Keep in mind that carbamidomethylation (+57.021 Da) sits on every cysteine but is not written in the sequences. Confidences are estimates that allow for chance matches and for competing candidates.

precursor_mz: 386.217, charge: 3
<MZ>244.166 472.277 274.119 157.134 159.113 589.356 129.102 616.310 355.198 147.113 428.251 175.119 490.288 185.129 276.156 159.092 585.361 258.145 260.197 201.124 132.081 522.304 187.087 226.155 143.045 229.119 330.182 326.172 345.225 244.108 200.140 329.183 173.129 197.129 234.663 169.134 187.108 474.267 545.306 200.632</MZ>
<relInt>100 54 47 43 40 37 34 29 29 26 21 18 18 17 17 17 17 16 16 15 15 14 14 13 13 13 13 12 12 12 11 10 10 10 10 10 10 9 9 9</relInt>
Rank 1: AKEVLGWEPK (99%)
Modified residues: none; Chemical formula: C54H85N13O15; Bonds covered: 7 of 9; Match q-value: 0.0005; Order taken from the database: A1-K2, G6-W7
Fragment ions:
y1: 147.11
y2: 244.17
y3++: 187.11
y5: 616.31
b2: 200.14
b3: 329.18
b4: 428.25
y1-H2O: 129.10
y2-H2O: 226.16
y3-H2O: 355.20
imm. W: 159.09

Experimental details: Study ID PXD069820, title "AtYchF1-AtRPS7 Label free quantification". Species sampled: Arabidopsis thaliana. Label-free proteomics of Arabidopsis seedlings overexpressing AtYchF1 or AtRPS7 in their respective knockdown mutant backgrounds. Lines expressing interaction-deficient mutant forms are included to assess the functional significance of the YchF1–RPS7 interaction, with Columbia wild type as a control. Peptides were produced with trypsin as the protease. The spectra come from Orbitrap Fusion Lumos, and fragmentation was by HCD.